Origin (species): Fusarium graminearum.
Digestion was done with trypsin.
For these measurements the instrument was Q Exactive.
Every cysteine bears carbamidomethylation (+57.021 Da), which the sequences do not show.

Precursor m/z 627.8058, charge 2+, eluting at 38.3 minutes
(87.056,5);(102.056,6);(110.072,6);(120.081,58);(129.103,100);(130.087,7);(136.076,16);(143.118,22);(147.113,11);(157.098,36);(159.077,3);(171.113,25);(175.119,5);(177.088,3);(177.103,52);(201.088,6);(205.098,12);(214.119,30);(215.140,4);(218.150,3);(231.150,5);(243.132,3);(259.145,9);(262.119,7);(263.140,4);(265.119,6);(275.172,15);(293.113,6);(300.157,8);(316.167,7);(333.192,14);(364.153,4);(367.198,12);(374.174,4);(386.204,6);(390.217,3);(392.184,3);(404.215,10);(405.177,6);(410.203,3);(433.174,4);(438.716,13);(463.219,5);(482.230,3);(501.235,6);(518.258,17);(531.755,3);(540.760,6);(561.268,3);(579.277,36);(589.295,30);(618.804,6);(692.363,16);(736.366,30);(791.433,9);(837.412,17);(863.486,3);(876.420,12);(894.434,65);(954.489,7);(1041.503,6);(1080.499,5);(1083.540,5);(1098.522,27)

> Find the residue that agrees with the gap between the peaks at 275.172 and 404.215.
Gap: 129.043 | Match: glutamate (E) | Residue mass: 129.043

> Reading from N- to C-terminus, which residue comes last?
Lysine [K].

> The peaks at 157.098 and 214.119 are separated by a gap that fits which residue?
It works out to 57.021, which fits glycine (G) (residue mass 57.021).

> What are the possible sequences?
GVGFGTFANEGAK [fairly high]

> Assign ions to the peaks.
a2 = 129.103; y9 = 894.434; imm(F) = 120.081; int(GF-CO) = 177.103; b2 = 157.098; b3 = 214.119; y7 = 736.366; y6 = 589.295; y11 = 1098.522; y5 = 518.258; y8 = 837.412; y3 = 275.172; y9-H2O++ = 438.716; int(GF) = 205.098; y9-H2O = 876.420; y1 = 147.113; y4 = 404.215; int(GFG) = 262.119; y1-NH3 = 130.087; prec-H2O++ = 618.804; imm(E) = 102.056; y5-NH3 = 501.235; y11-H2O++ = 540.760; y4-H2O = 386.204; y10 = 1041.503; imm(N) = 87.056; y8-H2O++ = 410.203; y2 = 218.150; int(GT) = 159.077

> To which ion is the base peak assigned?
At m/z 129.103 the ion is a2, which denotes the first 2 residues (GV), charge 1+, minus CO.

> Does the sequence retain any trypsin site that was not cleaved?
The peptide contains none.